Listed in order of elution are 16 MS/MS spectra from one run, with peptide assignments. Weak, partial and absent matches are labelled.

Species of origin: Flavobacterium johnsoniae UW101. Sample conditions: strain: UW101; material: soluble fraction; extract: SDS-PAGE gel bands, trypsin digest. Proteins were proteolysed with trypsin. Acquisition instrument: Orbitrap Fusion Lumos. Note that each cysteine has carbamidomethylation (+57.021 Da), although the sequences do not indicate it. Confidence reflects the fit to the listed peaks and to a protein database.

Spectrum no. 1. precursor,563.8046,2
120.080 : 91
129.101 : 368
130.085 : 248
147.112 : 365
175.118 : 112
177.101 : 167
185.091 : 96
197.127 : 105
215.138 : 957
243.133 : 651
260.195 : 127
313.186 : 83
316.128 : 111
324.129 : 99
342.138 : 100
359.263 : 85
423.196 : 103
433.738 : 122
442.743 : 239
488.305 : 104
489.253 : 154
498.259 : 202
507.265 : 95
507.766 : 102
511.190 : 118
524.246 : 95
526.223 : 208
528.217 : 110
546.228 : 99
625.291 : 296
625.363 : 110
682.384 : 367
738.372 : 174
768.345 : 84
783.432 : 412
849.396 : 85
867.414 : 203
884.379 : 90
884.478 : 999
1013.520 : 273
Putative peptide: LETTGHEVLK 0.99
Peaks accounted for: 147.112 is y1 +K, 260.195 is y2 +L, 359.263 is y3 +V, 488.305 is y4 +E, 625.363 is y5 +H, 313.186 is y5 2+, 682.384 is y6 +G, 783.432 is y7 +T, 884.478 is y8 +T, 442.743 is y8 2+, 1013.520 is y9 +E, 507.265 is y9 2+, 243.133 is b2 +LE, 768.345 is b7, 867.414 is b8 +V, 129.101 is y1-H2O, 130.085 is y1-NH3, 433.738 is y8-H2O 2+, 498.259 is y9-H2O 2+, 215.138 is a2, 324.129 is int. GHE, 423.196 is int. GHEV, 507.766 is y9 2+ M+1

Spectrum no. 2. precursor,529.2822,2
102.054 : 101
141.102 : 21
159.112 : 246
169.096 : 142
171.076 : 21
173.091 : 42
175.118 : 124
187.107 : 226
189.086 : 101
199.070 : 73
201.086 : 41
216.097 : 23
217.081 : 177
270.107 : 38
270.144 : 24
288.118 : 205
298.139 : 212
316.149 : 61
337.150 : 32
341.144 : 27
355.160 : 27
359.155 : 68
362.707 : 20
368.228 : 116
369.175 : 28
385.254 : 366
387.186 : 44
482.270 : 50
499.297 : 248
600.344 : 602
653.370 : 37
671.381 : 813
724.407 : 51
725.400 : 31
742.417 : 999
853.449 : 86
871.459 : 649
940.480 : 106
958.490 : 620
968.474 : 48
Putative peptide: VSEAATNPIR 0.99
Peaks accounted for: 175.118 is y1 +R, 385.254 is y3 +PI, 499.297 is y4 +N, 600.344 is y5 +T, 671.381 is y6 +A, 742.417 is y7 +A, 871.459 is y8 +E, 958.490 is y9 +S, 187.107 is b2 +VS, 316.149 is b3 +E, 387.186 is b4 +A, 368.228 is y3-NH3, 482.270 is y4-NH3, 653.370 is y6-H2O, 724.407 is y7-H2O, 362.707 is y7-H2O 2+, 853.449 is y8-H2O, 940.480 is y9-H2O, 169.096 is b2-H2O, 298.139 is b3-H2O, 369.175 is b4-H2O, 159.112 is a2, 173.091 is int. AT, 189.086 is int. SE-CO, 199.070 is int. SE-H2O, 201.086 is int. EA, 216.097 is int. TN, 217.081 is int. SE, 270.107 is int. SEA-H2O, 288.118 is int. SEA, 359.155 is int. SEAA, 102.054 is E immonium

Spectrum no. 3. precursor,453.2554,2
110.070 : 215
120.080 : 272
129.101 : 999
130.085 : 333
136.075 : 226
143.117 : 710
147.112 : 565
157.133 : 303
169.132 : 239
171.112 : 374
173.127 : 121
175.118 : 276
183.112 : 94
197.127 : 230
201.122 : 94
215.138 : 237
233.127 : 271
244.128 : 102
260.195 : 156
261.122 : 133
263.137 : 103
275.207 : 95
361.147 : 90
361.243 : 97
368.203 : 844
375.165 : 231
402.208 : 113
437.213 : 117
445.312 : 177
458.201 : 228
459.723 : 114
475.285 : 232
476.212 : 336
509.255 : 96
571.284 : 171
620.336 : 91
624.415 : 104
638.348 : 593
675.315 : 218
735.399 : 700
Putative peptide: VAPYNTIK 0.99
Peaks accounted for: 147.112 is y1 +K, 260.195 is y2 +I, 361.243 is y3 +T, 475.285 is y4 +N, 638.348 is y5 +Y, 735.399 is y6 +P, 368.203 is y6 2+, 171.112 is b2 +VA, 129.101 is y1-H2O, 130.085 is y1-NH3, 620.336 is y5-H2O, 143.117 is a2, 197.127 is int. TI-H2O, 215.138 is int. TI, 233.127 is int. PY-CO, 261.122 is int. PY, 375.165 is int. PYN, 476.212 is int. PYNT, 136.075 is Y immonium

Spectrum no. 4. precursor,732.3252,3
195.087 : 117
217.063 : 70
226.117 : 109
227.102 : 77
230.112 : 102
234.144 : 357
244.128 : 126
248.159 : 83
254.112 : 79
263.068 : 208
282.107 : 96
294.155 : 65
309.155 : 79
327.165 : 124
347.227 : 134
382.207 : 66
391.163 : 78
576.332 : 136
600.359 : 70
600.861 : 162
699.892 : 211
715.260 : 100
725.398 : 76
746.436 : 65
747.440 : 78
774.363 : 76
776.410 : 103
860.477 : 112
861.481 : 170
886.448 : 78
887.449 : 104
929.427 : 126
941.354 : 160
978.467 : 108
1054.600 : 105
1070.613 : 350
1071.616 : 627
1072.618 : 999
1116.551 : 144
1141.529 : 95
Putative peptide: GHVCCTPEIYSDGIDKDTK 0.90
Peaks accounted for: 248.159 is y2 +TK, 776.410 is y7, 978.467 is y9 +SD, 1141.529 is y10 +Y, 195.087 is b2 +GH, 294.155 is b3 +V, 715.260 is b6 +CCT, 941.354 is b8 +PE

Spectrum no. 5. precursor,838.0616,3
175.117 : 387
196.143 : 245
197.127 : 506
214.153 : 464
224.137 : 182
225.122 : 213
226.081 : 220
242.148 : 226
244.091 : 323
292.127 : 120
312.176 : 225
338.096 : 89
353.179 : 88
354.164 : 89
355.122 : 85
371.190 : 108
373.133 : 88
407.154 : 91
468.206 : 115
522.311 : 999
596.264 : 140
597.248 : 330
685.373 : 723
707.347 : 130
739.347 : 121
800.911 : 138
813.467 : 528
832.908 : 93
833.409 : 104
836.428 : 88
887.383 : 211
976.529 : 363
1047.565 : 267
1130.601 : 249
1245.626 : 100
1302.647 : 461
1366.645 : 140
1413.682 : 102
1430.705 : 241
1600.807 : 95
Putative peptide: QLENEYAGIQGDM(ox)AYKYPIHR 0.99
Peaks accounted for: 175.117 is y1 +R, 312.176 is y2 +H, 522.311 is y4 +PI, 685.373 is y5 +Y, 813.467 is y6 +K, 976.529 is y7 +Y, 1047.565 is y8 +A, 1366.645 is y11 +GDM(ox), 832.908 is y14 2+ +GIQ, 242.148 is b2 +QL, 371.190 is b3 +E, 1130.601 is y9-CH4SO, 1245.626 is y10-CH4SO, 1302.647 is y11-CH4SO, 1430.705 is y12-CH4SO, 739.347 is y12-NH3 2+, 1600.807 is y14-CH4SO, 800.911 is y14-CH4SO 2+, 224.137 is b2-H2O, 225.122 is b2-NH3, 353.179 is b3-H2O, 354.164 is b3-NH3, 468.206 is b4-NH3, 596.264 is b5-H2O, 597.248 is b5-NH3, 887.383 is b8-H2O, 214.153 is a2, 226.081 is int. EN-H2O, 244.091 is int. EN, 292.127 is int. YAG, 355.122 is int. ENE-H2O, 373.133 is int. ENE, 407.154 is int. NEY, 833.409 is y14 2+ M+1

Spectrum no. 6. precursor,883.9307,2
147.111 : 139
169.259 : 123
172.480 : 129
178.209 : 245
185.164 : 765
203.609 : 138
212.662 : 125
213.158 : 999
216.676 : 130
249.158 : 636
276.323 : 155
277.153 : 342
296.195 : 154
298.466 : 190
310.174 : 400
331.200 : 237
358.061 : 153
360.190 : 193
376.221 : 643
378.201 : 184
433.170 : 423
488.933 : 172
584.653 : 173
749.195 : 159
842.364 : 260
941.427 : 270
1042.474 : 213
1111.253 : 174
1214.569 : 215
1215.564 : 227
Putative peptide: VLYLTATYGNM(ox)VDYK 0.90
Peaks accounted for: 147.111 is y1 +K, 310.174 is y2 +Y, 842.364 is y7, 213.158 is b2 +VL, 376.221 is b3 +Y, 941.427 is y8-CH4SO, 1042.474 is y9-CH4SO, 1214.569 is y11-CH4SO, 185.164 is a2, 360.190 is int. YLT-H2O, 378.201 is int. YLT, 1215.564 is y11-CH4SO M+1

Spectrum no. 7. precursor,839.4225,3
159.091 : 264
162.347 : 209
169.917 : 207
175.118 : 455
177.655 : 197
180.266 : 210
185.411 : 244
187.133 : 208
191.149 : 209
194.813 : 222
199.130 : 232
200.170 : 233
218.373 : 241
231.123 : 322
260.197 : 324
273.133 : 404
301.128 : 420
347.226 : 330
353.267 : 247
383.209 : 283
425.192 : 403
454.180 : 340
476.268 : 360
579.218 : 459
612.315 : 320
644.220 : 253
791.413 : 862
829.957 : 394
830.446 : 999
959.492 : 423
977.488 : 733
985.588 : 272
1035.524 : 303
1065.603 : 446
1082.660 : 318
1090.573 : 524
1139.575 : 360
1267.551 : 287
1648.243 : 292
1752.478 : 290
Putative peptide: IKHYDYSKDYIIWSVEESLK 0.90
Peaks accounted for: 260.197 is y2 +LK, 347.226 is y3 +S, 476.268 is y4 +E, 791.413 is y7 +SVE, 977.488 is y8 +W, 1090.573 is y9 +I, 1035.524 is b8, 959.492 is y8-H2O, 579.218 is int. HYDY, 159.091 is W immonium

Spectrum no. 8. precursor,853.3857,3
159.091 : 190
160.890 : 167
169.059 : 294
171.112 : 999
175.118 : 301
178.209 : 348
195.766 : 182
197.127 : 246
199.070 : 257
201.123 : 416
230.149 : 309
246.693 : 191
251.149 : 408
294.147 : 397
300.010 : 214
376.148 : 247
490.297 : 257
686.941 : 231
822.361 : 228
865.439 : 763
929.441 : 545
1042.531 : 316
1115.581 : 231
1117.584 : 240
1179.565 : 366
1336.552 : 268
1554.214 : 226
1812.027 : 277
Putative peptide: AVESTDGM(ox)TADWVHLPYDFLM(ox)K 0.60
Peaks accounted for: 294.147 is y2 +M(ox)K, 929.441 is y7, 1042.531 is y8 +L, 1179.565 is y9 +H, 171.112 is b2 +AV, 230.149 is y2-CH4SO, 490.297 is y4-CH4SO, 865.439 is y7-CH4SO, 1115.581 is y9-CH4SO, 376.148 is int. PYD, 159.091 is W immonium

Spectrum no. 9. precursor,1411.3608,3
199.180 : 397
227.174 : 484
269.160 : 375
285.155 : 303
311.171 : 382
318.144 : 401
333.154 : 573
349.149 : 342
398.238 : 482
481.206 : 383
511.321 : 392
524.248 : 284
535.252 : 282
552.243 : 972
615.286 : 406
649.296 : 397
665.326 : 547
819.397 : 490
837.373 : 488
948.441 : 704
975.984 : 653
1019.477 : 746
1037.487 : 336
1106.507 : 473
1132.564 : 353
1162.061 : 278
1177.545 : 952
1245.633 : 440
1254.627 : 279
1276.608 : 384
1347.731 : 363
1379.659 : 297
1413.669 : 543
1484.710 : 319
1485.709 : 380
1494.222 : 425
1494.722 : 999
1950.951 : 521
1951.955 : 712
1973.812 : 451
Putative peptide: ILVNAYNETNIPGYYAIGDVTPGQALAHVASAEGINCVEK 0.90
Peaks accounted for: 535.252 is y4, 649.296 is y5 +N, 819.397 is y7 +GI, 948.441 is y8 +E, 1019.477 is y9 +A, 1106.507 is y10 +S, 1177.545 is y11 +A, 1276.608 is y12 +V, 1413.669 is y13 +H, 1484.710 is y14 +A, 1950.951 is y19, 975.984 is y19 2+, 1162.061 is y23 2+, 1494.222 is y29 2+, 227.174 is b2 +IL, 511.321 is b5 +VNA, 1132.564 is b10, 1245.633 is b11 +I, 1485.709 is y29-NH3 2+, 199.180 is a2, 285.155 is int. VNA, 318.144 is int. PGY, 349.149 is int. NAY, 398.238 is int. LVNA, 481.206 is int. PGYY, 552.243 is int. PGYYA, 665.326 is int. PGYYAI, 1494.722 is y29 2+ M+1, 1951.955 is y19 M+1

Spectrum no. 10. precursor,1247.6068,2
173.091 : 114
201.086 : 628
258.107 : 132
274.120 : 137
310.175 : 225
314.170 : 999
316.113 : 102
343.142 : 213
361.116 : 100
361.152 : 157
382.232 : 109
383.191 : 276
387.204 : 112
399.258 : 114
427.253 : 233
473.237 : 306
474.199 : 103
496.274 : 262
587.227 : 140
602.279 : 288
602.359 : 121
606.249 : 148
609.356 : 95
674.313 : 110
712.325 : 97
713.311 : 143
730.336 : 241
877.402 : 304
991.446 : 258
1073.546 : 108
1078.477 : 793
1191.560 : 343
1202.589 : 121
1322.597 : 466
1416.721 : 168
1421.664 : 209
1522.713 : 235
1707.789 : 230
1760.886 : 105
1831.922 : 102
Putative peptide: TFDEAVAGSSITIELENDINVTR 0.90
Peaks accounted for: 602.359 is y5, 1073.546 is y9, 1202.589 is y10 +E, 1416.721 is y12 +TI, 1760.886 is y16, 1831.922 is y17 +A, 1421.664 is b14
Probably mixed in: AELLCSLGQTVMISNFQEYYK, charge 2, m/z 1247.60; its peaks: 201.086 is b2, 310.175 is y2, 314.170 is b3, 427.253 is b4, 473.237 is y3, 602.279 is y4, 674.313 is b6, 730.336 is y5, 877.402 is y6, 991.446 is y7, 1078.477 is y8, 1191.560 is y9, 1322.597 is y10, 1522.713 is y12, 1707.789 is y14

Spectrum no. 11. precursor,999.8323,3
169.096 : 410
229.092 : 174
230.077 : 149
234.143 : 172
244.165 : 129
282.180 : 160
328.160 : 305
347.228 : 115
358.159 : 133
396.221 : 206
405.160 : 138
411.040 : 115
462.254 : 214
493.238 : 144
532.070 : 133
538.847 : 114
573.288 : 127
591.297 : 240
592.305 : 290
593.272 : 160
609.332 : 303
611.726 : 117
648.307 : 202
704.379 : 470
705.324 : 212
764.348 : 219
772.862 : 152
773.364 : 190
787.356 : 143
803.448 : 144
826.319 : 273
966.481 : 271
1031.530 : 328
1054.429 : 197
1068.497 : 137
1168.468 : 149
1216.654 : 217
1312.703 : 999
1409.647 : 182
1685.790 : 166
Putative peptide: IKDTEVDHEIDNYLPAINNVLEDLSK 0.90
Peaks accounted for: 234.143 is y2 +SK, 347.228 is y3 +L, 462.254 is y4 +D, 591.297 is y5 +E, 704.379 is y6 +L, 803.448 is y7 +V, 1031.530 is y9 +NN, 1312.703 is y12 +PAI, 648.307 is b11 2+, 1409.647 is b12 +N, 705.324 is b12 2+, 1685.790 is b14 +YL, 573.288 is y5-H2O, 169.096 is int. PA, 229.092 is int. NN, 230.077 is int. DN, 282.180 is int. LPA, 328.160 is int. NNV, 358.159 is int. EID, 396.221 is int. PAIN, 609.332 is int. PAINNV

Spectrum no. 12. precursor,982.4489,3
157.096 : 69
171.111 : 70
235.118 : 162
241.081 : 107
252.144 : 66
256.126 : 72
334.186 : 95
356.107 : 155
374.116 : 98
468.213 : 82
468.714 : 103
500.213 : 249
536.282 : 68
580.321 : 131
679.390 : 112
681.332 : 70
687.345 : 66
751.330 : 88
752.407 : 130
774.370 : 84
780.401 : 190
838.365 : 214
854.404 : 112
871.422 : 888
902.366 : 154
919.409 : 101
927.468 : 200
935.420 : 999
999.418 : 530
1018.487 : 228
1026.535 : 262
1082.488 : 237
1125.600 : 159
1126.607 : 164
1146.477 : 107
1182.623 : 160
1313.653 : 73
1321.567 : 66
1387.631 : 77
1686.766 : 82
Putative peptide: GLEFPHVFVVGMEEDLFPSAM(ox)SM(ox)STR 0.90
Peaks accounted for: 902.366 is y8, 999.418 is y9 +P, 500.213 is y9 2+, 1146.477 is y10 +F, 171.111 is b2 +GL, 681.332 is b6, 780.401 is b7 +V, 927.468 is b8 +F, 1026.535 is b9 +V, 1125.600 is b10 +V, 1182.623 is b11 +G, 1313.653 is b12 +M, 1686.766 is b15 +EED, 838.365 is y8-CH4SO, 935.420 is y9-CH4SO, 468.213 is y9-CH4SO 2+, 1082.488 is y10-CH4SO, 752.407 is a7, 256.126 is int. PSA, 334.186 is int. PHV, 356.107 is int. EED-H2O, 374.116 is int. EED, 580.321 is int. PHVFV, 679.390 is int. PHVFVV, 1126.607 is b10 M+1

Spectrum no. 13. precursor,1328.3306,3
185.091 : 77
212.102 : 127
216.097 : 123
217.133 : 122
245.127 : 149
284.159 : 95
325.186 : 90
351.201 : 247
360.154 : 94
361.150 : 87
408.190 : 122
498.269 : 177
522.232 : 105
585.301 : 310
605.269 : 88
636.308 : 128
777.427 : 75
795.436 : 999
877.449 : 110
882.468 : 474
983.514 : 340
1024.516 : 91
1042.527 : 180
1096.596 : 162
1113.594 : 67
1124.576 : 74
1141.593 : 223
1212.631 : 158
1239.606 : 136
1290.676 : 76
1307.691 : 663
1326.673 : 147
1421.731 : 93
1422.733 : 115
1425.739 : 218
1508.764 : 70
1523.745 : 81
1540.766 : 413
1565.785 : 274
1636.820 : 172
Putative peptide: TTVTNFGLAHVANVDPFYNTALAGSNPNLTSPLSFGFK 0.90
Peaks accounted for: 351.201 is y3 +GFK, 498.269 is y4 +F, 585.301 is y5 +S, 795.436 is y7 +PL, 882.468 is y8 +S, 983.514 is y9 +T, 1096.596 is y10 +L, 1307.691 is y12 +PN, 1421.731 is y13 +N, 1508.764 is y14 +S, 1565.785 is y15 +G, 1636.820 is y16 +A, 1042.527 is b10, 1141.593 is b11 +V, 1212.631 is b12 +A, 1326.673 is b13 +N, 1425.739 is b14 +V, 1540.766 is b15 +D, 777.427 is y7-H2O, 1290.676 is y12-NH3, 185.091 is b2-H2O, 284.159 is b3-H2O, 1024.516 is b10-H2O, 1124.576 is b11-NH3, 1523.745 is b15-NH3, 1113.594 is a11, 212.102 is int. NP, 216.097 is int. TN, 217.133 is int. PF-CO, 245.127 is int. PF, 325.186 is int. PNL, 360.154 is int. DPF, 408.190 is int. PFY, 522.232 is int. PFYN, 1422.733 is y13 M+1

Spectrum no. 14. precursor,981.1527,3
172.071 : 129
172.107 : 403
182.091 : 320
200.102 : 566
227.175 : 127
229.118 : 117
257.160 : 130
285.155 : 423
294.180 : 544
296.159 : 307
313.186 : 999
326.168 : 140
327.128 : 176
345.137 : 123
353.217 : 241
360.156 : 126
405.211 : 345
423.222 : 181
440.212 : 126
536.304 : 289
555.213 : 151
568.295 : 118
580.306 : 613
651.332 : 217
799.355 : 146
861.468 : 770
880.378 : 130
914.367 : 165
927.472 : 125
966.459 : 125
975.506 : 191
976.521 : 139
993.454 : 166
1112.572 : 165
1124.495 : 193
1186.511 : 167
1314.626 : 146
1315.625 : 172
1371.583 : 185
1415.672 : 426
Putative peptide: QALLNGIADGTIDMITSDHNPIDIEFK 0.90
Peaks accounted for: 294.180 is y2 +FK, 423.222 is y3 +E, 536.304 is y4 +I, 651.332 is y5 +D, 326.168 is y5 2+, 861.468 is y7 +PI, 975.506 is y8 +N, 1112.572 is y9 +H, 1314.626 is y11 +SD, 1415.672 is y12 +T, 200.102 is b2 +QA, 313.186 is b3 +L, 405.211 is y3-H2O, 182.091 is b2-H2O, 296.159 is b3-NH3, 580.306 is b6-NH3, 1315.625 is b25-H2O 2+, 172.107 is a2, 172.071 is int. NG, 227.175 is int. LL, 229.118 is int. ID, 285.155 is int. LNG, 345.137 is int. ADGT, 360.156 is int. IDM, 440.212 is int. NPID, 568.295 is int. PIDIE

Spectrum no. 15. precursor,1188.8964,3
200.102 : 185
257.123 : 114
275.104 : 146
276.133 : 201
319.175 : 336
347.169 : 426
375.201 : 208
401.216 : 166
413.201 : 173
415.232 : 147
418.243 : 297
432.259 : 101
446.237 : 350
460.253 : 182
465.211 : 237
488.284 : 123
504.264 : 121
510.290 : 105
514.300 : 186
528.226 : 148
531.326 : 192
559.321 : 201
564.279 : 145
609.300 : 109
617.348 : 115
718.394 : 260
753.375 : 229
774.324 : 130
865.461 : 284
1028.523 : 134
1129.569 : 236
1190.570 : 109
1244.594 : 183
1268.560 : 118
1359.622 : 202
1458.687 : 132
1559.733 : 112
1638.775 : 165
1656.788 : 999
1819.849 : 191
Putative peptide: AANMDAIMEIAAEHNLYVIEDNAQAIGADYISK 0.60
Peaks accounted for: 510.290 is y4, 753.375 is y7 +GAD, 257.123 is b3 +AAN, 460.253 is y9-H2O 2+, 1244.594 is y23-NH3 2+
Probably mixed in: AGAFVLYPTVDDTYFTLDELK, charge 2, m/z 1189.58; its peaks: 200.102 is b3, 347.169 is b4, 446.237 is b5, 504.264 is y4, 559.321 is b6, 617.348 is y5, 718.394 is y6, 865.461 is y7, 1028.523 is y8

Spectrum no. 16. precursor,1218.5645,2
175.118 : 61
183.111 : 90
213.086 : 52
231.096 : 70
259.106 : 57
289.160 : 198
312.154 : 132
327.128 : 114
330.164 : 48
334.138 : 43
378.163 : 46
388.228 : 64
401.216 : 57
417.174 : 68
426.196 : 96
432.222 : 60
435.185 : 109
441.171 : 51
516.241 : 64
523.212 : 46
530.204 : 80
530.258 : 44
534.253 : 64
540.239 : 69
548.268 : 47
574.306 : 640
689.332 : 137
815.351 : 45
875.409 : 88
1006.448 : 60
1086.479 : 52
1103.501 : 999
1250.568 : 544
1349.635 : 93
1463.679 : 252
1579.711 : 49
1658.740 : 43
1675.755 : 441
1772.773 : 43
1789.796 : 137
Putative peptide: VTEFGINPDNVFPMWDWVGGR 0.99
Peaks accounted for: 175.118 is y1 +R, 289.160 is y3 +GG, 388.228 is y4 +V, 574.306 is y5 +W, 689.332 is y6 +D, 875.409 is y7 +W, 1006.448 is y8 +M, 1103.501 is y9 +P, 1250.568 is y10 +F, 1349.635 is y11 +V, 1463.679 is y12 +N, 1675.755 is y14 +PD, 1789.796 is y15 +N, 330.164 is b3 +VTE, 534.253 is b5 +FG, 1086.479 is y9-NH3, 1658.740 is y14-NH3, 1772.773 is y15-NH3, 183.111 is b2-H2O, 312.154 is b3-H2O, 516.241 is b5-H2O, 213.086 is int. PD, 231.096 is int. TE, 327.128 is int. NPD, 334.138 is int. EFG, 378.163 is int. TEF, 426.196 is int. PDNV, 432.222 is int. FGIN, 435.185 is int. TEFG, 441.171 is int. NPDN, 530.204 is int. PMWD, 815.351 is int. PMWDWV